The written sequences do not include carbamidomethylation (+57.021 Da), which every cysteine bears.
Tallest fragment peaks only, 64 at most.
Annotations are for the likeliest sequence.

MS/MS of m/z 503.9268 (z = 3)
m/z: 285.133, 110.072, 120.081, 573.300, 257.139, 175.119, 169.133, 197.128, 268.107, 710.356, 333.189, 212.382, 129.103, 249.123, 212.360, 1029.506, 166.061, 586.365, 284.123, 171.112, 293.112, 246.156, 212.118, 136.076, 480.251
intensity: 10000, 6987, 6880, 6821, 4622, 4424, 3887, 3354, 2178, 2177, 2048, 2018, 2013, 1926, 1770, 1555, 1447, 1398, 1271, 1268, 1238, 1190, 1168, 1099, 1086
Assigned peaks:
ion	m/z
y1+	175.119
y2+	246.156
y5+	573.300
y6+	710.356
y9+	1029.506
b2+	285.133
a2+	257.139
internal PV-CO	169.133
internal PV	197.128
internal FT	249.123
immonium H	110.072
immonium F	120.081
Possible peptides:
  FHPVFTAHPTEAR (prob. 99%)
Modifications: none; Molecular formula: C70H100N20O18; Calculated monoisotopic mass: 1508.7524 Da; Matched intensity: 73%

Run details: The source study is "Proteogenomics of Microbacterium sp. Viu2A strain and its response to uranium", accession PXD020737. The material is from Microbacterium sp. Recorded for this sample: strain: Viu2A. Proteins were digested with trypsin. The experiment used Q Exactive HF as its mass spectrometer.